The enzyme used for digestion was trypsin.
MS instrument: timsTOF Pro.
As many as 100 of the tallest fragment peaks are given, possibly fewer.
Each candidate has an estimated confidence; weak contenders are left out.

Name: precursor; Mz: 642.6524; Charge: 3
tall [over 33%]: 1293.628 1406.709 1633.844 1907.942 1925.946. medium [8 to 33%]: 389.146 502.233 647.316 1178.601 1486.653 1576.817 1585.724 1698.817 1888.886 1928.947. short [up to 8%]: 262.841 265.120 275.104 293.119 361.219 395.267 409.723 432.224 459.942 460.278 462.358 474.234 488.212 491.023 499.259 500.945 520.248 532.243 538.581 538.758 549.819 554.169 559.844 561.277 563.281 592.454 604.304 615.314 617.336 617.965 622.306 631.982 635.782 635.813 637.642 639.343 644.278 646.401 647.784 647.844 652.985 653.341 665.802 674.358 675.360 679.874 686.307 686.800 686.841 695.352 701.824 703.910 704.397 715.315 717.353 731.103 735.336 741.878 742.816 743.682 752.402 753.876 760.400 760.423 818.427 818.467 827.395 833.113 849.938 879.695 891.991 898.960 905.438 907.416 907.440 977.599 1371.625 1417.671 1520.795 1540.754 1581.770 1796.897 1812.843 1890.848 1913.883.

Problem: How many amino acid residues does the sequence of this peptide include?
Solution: The peptide has 18 residues.

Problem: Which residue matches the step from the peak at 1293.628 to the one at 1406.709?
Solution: A gap of 113.081 fits leucine or isoleucine (L/I), residue mass 113.084.

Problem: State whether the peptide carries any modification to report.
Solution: No reportable modification.

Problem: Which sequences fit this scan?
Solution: EYGGLLDNRSFGGAQVSR [99%]

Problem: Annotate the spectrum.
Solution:
| m/z | ion |
|---|---|
| 361.219 | y(3) |
| 617.336 | y(6) |
| 674.358 | y(7) |
| 1178.601 | y(11) |
| 1293.628 | y(12) |
| 647.316 | y(12)++ |
| 1406.709 | y(13) |
| 760.400 | y(14)++ |
| 1576.817 | y(15) |
| 1633.844 | y(16) |
| 1796.897 | y(17) |
| 898.960 | y(17)++ |
| 695.352 | y(13)-NH3++ |
| 275.104 | b(2)-H2O |
| 389.146 | b(4)-H2O |
| 502.233 | b(5)-H2O |
| 615.314 | b(6)-H2O |
| 265.120 | a(2) |
| 1925.946 | precursor |
| 499.259 | int LDNR |

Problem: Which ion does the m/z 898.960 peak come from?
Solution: For m/z 898.960, the assignment is y(17)++: the last 17 residues (YGGLLDNRSFGGAQVSR), charge 2+.

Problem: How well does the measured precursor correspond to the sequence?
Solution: Taking 642.6537 as the calculated m/z, the error equals -2.0 ppm.